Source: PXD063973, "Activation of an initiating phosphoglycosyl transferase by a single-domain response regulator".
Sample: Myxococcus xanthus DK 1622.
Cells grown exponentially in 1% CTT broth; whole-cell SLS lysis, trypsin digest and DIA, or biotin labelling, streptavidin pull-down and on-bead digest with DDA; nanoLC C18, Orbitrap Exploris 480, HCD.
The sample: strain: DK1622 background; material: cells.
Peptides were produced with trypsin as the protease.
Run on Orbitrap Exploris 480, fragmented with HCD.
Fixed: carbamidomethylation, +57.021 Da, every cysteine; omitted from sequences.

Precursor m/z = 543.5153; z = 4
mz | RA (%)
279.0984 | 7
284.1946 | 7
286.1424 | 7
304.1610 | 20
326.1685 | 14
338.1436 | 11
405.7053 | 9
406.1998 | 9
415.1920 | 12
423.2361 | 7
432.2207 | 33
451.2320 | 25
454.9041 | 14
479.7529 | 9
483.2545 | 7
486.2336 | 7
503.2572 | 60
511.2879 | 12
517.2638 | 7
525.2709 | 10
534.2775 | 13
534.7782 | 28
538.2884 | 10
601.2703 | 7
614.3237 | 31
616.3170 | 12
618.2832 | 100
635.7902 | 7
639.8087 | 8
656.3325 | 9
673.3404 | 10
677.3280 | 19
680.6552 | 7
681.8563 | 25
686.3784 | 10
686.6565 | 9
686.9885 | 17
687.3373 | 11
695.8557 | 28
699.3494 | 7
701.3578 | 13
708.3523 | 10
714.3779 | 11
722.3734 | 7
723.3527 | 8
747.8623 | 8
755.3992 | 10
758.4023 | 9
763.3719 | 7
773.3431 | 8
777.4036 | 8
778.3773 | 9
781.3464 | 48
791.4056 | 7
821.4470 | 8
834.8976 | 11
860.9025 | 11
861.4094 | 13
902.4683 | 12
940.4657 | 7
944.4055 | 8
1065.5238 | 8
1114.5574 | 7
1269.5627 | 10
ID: LEAHPEPKPDLYYDAQER
Conf.: 0.99
Theoretical neutral mass: 2170.0331 Da | Mass error: -0.5 ppm | Backbone bonds with an ion: 12 of 17 | Source protein: FHA domain protein (MXAN_1361, Q1DCK5) | Species: Myxococcus xanthus | Measured neutral mass: 2170.032 Da | Residues whose order the peaks leave open: E2-H4, P5-E6, P9-D10, E17-R18
Labelled peaks:
internal YD: 279.10
y2: 304.16
internal PDL: 326.17
internal EAH: 338.14
y3-NH3: 415.19
a4: 423.24
y3: 432.22
b4: 451.23
y4-NH3: 486.23
y4: 503.26
b11++: 614.32
y5: 618.28
b6: 677.33
y17+++: 686.66
y17+++ 13C: 686.99
b12-NH3++: 687.34
b12++: 695.86
y11++: 699.35
internal PKPDLY: 714.38
y12++: 747.86
y6: 781.35
b14++: 834.90
y14++: 860.90
b15-H2O++: 861.41
b8: 902.47
y7: 944.41
b10: 1114.56
y10: 1269.56